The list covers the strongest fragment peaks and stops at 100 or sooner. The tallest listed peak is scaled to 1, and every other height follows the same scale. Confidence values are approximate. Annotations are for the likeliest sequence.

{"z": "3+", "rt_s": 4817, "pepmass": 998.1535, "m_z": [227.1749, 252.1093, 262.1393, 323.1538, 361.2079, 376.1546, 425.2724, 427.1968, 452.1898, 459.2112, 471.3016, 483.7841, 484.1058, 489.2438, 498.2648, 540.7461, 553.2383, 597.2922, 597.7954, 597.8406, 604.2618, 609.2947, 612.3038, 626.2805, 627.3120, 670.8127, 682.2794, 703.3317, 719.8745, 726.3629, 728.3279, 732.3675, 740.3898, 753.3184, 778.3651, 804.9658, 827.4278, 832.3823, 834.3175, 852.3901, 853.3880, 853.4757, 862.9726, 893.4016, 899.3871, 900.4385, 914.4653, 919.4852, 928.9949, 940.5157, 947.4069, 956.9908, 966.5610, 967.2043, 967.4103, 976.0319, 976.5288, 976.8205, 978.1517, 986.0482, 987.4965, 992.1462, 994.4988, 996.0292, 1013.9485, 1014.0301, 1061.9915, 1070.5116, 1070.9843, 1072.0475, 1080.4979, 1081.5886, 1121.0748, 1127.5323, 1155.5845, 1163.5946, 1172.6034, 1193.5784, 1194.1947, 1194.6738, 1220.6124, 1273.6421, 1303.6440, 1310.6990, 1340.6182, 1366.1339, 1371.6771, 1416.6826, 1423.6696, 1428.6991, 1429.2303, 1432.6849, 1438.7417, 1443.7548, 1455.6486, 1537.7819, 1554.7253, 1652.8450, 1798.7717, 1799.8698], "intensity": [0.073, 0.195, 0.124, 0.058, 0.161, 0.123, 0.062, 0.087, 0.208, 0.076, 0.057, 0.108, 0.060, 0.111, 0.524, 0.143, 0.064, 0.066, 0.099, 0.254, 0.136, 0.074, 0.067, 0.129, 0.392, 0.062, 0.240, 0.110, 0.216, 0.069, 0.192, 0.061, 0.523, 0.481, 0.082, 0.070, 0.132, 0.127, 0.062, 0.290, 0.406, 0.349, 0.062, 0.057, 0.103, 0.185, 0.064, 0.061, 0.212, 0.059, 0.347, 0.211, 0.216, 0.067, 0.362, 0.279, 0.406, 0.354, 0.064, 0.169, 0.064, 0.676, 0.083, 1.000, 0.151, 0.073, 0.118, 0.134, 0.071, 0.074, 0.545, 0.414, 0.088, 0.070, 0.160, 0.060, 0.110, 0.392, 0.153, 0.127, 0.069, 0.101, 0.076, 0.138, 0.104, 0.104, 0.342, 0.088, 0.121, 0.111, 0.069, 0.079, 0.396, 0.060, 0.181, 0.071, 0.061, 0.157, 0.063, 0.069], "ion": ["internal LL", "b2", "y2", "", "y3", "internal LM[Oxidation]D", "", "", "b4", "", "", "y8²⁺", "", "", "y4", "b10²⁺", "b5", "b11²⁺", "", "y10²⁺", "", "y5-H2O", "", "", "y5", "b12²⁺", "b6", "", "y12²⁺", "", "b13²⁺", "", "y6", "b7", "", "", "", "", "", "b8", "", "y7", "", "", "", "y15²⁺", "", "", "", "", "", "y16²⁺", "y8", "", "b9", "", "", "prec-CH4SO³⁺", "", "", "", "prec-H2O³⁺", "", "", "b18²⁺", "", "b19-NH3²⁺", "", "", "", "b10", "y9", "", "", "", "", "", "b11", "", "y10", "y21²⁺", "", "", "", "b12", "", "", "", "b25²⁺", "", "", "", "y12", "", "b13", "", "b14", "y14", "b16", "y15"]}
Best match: HNAETEAVDLLM[Oxidation]DVEDLDLLLEHVDK, confident, 99%
Calculated monoisotopic mass: 2991.4383 Da | Intensity explained: 57% | Bond coverage: 22 of 25 | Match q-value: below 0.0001 | Protein's organism: Arabidopsis thaliana | Neutral mass: 2991.439 Da | Order not shown by the fragments: H1-N2, A3-E4, E15-D16

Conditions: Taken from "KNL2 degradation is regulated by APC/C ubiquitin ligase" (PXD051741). Organism of origin: Arabidopsis thaliana. Recorded for this sample: extract: IgG bead affinity purification, in-gel tryptic digest. The proteins had been digested by trypsin. The data come from maXis.